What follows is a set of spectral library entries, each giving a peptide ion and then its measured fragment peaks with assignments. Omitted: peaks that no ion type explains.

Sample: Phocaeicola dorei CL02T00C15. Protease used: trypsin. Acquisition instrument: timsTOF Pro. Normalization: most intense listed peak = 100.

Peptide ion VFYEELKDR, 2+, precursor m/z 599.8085
x:418.240, i:11, assignment:y3+
x:476.741, i:47, assignment:y7++
x:531.323, i:29, assignment:y4+
x:539.249, i:4, assignment:b4+
x:550.275, i:66, assignment:y8++
x:590.799, i:8, assignment:parent-H2O++
x:642.355, i:13, assignment:y5-H2O+
x:660.365, i:25, assignment:y5+
x:771.393, i:7, assignment:y6-H2O+
x:789.417, i:41, assignment:y6+
x:935.456, i:6, assignment:y7-NH3+
x:952.470, i:100, assignment:y7+
Conf.: high

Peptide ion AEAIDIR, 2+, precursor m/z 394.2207
x:201.087, i:11, assignment:b2+
x:288.202, i:79, assignment:y2+
x:350.183, i:5, assignment:y6-NH3++
x:386.202, i:6, assignment:y3-NH3+
x:403.231, i:25, assignment:y3+
x:498.302, i:6, assignment:y4-H2O+
x:516.314, i:16, assignment:y4+
x:587.349, i:100, assignment:y5+
x:613.307, i:5, assignment:b6+
x:699.379, i:1, assignment:y6-NH3+
x:716.388, i:28, assignment:y6+
Conf.: high

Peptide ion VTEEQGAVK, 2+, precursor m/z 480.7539
x:312.157, i:9, assignment:b3-H2O+
x:317.216, i:9, assignment:y3+
x:374.238, i:17, assignment:y4+
x:431.221, i:17, assignment:y8++
x:471.753, i:17, assignment:parent-H2O++
x:485.268, i:11, assignment:y5-NH3+
x:502.297, i:29, assignment:y5+
x:631.340, i:55, assignment:y6+
x:742.372, i:18, assignment:y7-H2O+
x:760.384, i:87, assignment:y7+
x:843.429, i:6, assignment:y8-H2O+
x:861.429, i:100, assignment:y8+
Conf.: high